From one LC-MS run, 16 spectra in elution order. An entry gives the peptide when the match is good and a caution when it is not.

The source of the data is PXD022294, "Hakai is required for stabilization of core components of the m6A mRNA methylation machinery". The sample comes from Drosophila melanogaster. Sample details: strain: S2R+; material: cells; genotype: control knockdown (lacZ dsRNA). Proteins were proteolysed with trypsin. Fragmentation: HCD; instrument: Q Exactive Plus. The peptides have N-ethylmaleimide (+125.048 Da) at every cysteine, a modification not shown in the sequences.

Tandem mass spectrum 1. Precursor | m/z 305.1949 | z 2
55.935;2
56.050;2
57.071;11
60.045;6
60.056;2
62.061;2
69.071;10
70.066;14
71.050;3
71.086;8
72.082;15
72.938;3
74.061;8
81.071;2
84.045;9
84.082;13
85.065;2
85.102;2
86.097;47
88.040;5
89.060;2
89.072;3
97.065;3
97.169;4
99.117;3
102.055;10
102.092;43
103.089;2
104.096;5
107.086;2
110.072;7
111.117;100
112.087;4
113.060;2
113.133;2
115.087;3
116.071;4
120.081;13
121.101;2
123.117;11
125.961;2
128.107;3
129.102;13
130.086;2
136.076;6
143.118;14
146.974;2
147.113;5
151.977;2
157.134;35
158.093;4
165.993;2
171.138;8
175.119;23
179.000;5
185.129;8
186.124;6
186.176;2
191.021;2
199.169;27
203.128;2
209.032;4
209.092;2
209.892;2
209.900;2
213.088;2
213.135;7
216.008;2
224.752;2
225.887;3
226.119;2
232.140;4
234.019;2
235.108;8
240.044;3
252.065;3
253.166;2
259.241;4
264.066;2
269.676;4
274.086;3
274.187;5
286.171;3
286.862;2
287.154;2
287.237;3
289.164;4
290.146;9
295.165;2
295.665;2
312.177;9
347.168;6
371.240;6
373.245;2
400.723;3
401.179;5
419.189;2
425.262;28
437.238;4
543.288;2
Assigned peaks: nothing assigned
Peptide call: unidentified
Measured neutral mass: 608.375 Da

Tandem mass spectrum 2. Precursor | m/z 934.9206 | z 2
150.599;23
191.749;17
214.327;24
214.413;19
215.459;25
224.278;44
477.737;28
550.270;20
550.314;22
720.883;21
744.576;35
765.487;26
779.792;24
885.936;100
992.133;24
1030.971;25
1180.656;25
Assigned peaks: 550.270 -> b4
Peptide call: RYVMRTCSDDNDLR
How sure: speculative, 35%
Also possible: something else [fair, 65%]
Measured neutral mass: 1867.827 Da

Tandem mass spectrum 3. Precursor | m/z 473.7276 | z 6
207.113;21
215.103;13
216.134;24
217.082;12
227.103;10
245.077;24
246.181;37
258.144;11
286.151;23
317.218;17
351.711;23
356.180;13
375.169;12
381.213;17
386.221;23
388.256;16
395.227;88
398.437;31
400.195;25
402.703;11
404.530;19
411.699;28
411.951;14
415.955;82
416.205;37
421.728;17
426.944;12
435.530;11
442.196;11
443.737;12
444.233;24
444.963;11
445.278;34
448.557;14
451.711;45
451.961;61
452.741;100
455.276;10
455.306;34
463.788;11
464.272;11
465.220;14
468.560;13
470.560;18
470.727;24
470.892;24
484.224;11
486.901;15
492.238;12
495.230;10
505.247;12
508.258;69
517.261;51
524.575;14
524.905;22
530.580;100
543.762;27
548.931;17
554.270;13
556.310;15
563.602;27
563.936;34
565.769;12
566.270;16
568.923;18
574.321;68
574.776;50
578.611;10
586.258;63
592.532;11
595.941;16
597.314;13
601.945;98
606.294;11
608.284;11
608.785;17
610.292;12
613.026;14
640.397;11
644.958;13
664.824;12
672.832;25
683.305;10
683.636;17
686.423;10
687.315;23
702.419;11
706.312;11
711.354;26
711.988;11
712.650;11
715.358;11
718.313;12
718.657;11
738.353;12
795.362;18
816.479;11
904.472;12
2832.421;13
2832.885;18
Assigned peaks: nothing assigned
Peptide call: none found
Measured neutral mass: 2836.322 Da

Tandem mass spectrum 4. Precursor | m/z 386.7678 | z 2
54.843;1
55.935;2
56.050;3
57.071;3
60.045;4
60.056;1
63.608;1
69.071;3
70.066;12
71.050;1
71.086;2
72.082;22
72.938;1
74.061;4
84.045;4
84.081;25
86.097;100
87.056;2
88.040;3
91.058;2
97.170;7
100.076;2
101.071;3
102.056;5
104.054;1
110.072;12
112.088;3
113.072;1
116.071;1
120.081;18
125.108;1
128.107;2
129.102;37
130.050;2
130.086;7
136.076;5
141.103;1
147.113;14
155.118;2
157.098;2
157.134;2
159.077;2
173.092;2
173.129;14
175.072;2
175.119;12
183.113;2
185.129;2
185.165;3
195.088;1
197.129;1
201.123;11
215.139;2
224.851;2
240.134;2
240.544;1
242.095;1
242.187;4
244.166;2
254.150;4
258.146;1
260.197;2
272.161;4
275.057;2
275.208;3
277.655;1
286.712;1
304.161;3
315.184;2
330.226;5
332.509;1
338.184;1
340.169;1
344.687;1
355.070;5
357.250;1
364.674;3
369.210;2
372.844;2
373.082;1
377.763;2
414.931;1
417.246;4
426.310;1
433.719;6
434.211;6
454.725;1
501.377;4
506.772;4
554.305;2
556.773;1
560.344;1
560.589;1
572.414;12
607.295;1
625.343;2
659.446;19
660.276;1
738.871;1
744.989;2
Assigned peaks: 86.097 -> L/I immonium; 129.102 -> y1-H2O; 84.081 -> K-NH3 immonium; 659.446 -> y6; 173.129 -> a2; 147.113 -> y1; 572.414 -> y5; 201.123 -> b2; 130.086 -> y1-NH3; 330.226 -> y6 2+; 60.045 -> S immonium; 501.377 -> y4; 254.150 -> b3-H2O; 272.161 -> b3; 242.187 -> int(LK); 275.208 -> y2; 159.077 -> int(SA); 183.113 -> b2-H2O; 377.763 -> prec-H2O 2+; 244.166 -> a3; 157.134 -> int(AI-CO); 185.129 -> int(AI); 286.712 -> y5 2+; 426.310 -> int(AILK)
Peptide call: LSAILKK
How sure: tentative, 55%
Also possible: something else [tentative, 45%]
Measured neutral mass: 771.521 Da

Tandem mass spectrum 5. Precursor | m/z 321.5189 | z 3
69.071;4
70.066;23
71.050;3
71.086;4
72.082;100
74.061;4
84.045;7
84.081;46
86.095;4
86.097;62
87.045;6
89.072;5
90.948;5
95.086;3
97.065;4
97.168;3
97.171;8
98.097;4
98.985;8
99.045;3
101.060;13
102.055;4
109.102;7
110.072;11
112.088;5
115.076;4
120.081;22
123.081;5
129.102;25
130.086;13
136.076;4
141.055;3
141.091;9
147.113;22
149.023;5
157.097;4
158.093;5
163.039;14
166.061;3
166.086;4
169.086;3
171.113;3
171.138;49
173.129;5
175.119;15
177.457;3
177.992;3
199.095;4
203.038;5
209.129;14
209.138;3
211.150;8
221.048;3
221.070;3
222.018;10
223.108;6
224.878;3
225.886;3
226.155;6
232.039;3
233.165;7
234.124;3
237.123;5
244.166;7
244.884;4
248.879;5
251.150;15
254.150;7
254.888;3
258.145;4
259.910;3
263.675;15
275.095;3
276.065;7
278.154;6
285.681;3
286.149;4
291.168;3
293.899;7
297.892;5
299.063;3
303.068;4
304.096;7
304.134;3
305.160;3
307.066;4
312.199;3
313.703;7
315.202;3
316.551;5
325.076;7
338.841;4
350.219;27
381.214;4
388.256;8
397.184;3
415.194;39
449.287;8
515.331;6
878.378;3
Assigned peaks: nothing assigned
Peptide call: none found
Measured neutral mass: 961.535 Da

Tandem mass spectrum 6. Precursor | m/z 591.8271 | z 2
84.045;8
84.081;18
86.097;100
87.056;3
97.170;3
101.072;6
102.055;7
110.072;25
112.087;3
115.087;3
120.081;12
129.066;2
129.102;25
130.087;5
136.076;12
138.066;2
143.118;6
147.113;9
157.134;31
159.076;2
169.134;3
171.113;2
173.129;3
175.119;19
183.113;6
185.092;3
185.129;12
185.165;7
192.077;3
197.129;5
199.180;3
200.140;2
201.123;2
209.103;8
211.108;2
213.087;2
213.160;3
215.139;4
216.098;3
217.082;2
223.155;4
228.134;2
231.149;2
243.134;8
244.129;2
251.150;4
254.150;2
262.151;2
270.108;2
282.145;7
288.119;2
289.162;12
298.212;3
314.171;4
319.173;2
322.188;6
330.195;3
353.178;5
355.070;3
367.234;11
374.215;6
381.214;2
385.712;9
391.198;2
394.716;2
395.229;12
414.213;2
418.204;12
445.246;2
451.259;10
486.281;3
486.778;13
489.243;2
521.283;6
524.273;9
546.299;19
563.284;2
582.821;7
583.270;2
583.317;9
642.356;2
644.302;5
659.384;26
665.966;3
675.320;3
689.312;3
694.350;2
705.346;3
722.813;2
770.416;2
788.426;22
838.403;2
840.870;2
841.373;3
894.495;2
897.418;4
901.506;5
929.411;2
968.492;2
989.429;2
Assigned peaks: nothing assigned
Peptide call: no confident match
Measured neutral mass: 1181.640 Da

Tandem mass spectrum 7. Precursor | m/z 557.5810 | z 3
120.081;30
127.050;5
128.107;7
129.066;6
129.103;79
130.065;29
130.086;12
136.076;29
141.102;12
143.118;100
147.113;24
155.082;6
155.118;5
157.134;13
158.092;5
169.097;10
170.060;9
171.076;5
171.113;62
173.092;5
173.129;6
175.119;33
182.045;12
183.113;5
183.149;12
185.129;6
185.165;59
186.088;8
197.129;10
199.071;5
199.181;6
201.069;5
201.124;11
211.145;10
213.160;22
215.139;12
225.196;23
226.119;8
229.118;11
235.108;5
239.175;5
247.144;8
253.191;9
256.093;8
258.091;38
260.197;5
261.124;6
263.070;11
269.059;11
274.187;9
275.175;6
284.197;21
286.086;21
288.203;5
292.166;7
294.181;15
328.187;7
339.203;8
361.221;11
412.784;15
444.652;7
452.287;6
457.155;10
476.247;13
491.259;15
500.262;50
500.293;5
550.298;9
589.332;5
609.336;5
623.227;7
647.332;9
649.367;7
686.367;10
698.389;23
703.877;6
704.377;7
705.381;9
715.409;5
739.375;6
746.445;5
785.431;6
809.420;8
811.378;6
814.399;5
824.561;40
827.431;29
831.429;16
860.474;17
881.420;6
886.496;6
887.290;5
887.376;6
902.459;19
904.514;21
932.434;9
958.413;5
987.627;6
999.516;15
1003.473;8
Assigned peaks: nothing assigned
Peptide call: no confident match
Measured neutral mass: 1669.721 Da

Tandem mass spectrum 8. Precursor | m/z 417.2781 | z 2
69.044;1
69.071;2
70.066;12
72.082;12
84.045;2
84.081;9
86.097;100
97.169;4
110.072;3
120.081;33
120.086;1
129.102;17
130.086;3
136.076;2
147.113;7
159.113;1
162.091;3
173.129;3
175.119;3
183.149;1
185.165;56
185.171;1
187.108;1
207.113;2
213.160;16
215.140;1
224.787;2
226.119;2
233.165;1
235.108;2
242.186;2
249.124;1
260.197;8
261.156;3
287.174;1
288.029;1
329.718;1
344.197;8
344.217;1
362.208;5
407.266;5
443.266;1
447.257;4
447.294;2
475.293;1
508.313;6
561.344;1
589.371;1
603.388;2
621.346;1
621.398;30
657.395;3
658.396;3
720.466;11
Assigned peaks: 86.097 -> L/I immonium; 185.165 -> a2; 120.081 -> F immonium; 621.398 -> y5; 129.102 -> y1-H2O; 213.160 -> b2; 72.082 -> V immonium; 720.466 -> y6; 84.081 -> K-NH3 immonium; 260.197 -> y2; 344.197 -> int(LTF-H2O); 147.113 -> y1; 508.313 -> y4; 362.208 -> int(LTF); 407.266 -> y3; 130.086 -> y1-NH3; 603.388 -> y5-H2O; 242.186 -> y2-H2O; 475.293 -> int(LTFL); 215.140 -> int(LT); 249.124 -> int(TF)
Peptide call: IVLTFLK
How sure: good, 95%
Bond coverage: 6 of 6 | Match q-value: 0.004 | Measured neutral mass: 832.542 Da

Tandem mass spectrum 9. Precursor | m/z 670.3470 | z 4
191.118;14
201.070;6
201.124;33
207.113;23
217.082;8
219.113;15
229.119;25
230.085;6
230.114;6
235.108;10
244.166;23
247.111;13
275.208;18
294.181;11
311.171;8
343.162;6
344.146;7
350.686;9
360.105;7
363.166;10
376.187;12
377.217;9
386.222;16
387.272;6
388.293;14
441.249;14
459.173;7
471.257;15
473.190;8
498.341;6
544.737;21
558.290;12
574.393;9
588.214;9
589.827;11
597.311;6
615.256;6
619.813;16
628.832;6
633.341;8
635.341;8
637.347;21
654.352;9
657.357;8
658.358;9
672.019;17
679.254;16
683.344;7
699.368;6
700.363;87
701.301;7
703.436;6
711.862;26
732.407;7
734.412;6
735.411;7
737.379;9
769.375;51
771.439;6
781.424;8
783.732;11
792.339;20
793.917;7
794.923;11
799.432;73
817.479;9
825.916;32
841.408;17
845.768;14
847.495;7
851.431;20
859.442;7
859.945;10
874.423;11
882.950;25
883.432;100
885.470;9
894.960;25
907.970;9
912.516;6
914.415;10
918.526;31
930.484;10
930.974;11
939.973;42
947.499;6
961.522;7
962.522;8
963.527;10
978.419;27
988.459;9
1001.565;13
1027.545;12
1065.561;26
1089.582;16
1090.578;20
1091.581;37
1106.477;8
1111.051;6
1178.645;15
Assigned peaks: nothing assigned
Peptide call: unknown
Measured neutral mass: 2677.359 Da
Part of the spectrum fits: SFQWLCEM[Oxidation]R/2 at m/z 670.79, with 235.108 -> b2; 363.166 -> b3; 679.254 -> y4; 792.339 -> y5; 978.419 -> y6; 1106.477 -> y7

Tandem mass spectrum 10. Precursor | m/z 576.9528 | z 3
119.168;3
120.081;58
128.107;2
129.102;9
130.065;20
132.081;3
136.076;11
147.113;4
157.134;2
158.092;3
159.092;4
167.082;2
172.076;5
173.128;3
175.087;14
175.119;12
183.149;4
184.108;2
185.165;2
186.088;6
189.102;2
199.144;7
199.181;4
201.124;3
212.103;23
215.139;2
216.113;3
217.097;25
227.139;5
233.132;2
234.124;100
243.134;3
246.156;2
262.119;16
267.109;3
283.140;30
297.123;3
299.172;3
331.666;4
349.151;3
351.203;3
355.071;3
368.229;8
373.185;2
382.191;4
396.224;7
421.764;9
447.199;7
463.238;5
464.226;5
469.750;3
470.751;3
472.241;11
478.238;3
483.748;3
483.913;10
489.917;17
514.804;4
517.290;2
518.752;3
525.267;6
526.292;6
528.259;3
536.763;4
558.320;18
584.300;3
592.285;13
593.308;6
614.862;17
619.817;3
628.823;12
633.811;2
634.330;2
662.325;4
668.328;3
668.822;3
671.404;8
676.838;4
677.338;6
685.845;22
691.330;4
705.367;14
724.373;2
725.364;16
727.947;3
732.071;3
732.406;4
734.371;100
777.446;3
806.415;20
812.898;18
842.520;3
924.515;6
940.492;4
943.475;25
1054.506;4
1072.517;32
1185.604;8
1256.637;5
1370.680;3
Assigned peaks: nothing assigned
Peptide call: no reliable match
Measured neutral mass: 1727.837 Da

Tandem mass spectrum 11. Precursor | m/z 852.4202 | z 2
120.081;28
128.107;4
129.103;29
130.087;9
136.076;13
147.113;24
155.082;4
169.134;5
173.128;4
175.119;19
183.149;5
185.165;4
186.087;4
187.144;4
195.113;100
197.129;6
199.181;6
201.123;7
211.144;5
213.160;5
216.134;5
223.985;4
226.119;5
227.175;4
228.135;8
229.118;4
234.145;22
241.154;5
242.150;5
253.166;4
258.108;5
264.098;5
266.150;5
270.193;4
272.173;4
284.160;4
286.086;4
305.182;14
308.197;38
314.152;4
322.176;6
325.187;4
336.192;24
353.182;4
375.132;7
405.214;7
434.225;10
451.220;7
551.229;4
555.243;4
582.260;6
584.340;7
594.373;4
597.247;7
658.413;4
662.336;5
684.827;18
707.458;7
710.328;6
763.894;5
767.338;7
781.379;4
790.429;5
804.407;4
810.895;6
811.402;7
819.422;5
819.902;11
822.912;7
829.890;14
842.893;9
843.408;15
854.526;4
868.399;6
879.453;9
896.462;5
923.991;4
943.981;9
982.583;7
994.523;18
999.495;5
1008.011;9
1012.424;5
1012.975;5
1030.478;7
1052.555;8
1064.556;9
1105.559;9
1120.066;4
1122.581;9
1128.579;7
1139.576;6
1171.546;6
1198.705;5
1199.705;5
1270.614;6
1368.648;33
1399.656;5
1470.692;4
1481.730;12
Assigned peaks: nothing assigned
Peptide call: no peptide assigned
Measured neutral mass: 1702.826 Da

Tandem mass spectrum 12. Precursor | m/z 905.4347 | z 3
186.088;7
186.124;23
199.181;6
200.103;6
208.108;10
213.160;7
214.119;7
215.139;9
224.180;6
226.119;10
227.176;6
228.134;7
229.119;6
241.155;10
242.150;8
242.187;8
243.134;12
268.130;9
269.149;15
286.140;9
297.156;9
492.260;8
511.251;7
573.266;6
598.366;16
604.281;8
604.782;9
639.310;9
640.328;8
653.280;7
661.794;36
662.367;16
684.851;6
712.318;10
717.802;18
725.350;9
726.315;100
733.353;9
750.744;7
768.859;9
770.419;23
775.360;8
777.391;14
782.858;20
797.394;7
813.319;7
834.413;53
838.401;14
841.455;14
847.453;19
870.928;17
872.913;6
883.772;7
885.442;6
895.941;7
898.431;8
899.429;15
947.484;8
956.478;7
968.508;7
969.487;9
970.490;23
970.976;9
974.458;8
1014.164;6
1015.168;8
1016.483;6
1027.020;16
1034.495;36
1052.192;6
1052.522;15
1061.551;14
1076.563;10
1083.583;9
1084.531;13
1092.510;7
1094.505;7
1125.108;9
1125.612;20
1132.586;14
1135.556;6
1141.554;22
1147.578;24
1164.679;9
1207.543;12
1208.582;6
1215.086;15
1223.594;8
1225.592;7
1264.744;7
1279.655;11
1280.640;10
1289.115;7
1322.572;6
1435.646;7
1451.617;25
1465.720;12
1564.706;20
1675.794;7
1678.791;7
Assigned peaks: nothing assigned
Peptide call: unassigned
Measured neutral mass: 2713.282 Da

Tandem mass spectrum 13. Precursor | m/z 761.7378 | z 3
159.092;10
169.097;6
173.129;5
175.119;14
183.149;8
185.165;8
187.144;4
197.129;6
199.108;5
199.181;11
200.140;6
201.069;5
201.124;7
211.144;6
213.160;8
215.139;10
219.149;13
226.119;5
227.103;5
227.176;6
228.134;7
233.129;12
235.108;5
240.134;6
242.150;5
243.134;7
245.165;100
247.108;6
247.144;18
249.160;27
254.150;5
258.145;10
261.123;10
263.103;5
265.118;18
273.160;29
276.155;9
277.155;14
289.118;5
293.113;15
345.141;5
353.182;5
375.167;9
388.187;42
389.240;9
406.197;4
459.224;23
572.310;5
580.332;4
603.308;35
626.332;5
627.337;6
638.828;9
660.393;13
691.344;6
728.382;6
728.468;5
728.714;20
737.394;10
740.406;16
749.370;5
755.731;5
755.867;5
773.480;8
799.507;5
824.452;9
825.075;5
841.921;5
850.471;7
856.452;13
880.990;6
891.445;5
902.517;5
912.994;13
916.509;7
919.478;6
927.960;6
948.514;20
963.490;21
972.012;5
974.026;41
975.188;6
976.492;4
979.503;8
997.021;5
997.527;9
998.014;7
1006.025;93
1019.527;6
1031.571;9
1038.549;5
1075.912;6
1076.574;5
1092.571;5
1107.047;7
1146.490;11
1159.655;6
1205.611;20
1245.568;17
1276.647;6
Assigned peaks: nothing assigned
Peptide call: none found
Measured neutral mass: 2282.192 Da

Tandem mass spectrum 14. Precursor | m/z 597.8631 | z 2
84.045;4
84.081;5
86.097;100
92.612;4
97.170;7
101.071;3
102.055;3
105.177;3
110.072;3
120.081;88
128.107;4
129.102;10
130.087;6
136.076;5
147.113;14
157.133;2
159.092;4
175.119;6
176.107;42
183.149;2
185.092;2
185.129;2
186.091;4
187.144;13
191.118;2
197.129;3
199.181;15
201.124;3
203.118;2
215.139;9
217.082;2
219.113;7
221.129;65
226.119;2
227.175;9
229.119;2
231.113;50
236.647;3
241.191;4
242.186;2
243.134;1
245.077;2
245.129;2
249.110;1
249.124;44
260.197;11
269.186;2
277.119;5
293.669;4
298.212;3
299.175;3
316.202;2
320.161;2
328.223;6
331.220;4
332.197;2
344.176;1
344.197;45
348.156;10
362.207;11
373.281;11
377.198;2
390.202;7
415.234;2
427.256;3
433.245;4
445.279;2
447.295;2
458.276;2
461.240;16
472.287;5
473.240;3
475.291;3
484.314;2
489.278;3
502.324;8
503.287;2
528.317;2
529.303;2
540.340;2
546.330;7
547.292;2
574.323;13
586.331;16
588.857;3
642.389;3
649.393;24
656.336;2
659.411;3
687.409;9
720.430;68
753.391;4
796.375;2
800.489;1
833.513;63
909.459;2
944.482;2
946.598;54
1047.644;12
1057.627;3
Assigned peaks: nothing assigned
Peptide call: none found
Measured neutral mass: 1193.712 Da

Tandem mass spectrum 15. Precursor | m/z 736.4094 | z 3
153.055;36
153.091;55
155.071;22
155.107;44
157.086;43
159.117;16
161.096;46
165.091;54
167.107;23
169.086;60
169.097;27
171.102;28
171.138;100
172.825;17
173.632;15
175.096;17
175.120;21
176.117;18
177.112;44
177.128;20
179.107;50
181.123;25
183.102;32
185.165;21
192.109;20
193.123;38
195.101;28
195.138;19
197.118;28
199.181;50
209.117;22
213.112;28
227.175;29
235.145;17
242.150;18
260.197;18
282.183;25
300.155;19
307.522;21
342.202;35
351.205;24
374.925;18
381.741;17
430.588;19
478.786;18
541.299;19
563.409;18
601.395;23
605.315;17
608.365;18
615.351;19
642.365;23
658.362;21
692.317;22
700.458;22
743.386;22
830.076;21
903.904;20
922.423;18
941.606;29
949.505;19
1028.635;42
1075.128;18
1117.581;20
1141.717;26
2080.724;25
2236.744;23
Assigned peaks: nothing assigned
Peptide call: unidentified
Measured neutral mass: 2206.206 Da

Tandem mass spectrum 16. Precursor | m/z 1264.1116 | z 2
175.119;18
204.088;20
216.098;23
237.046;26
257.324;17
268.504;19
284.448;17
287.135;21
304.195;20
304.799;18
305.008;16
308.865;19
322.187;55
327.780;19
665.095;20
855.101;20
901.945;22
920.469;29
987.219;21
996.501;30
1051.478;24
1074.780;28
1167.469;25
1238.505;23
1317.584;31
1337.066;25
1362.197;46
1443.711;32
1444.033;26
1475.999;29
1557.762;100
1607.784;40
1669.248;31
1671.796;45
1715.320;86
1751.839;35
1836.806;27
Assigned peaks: nothing assigned
Peptide call: unknown
Measured neutral mass: 2526.209 Da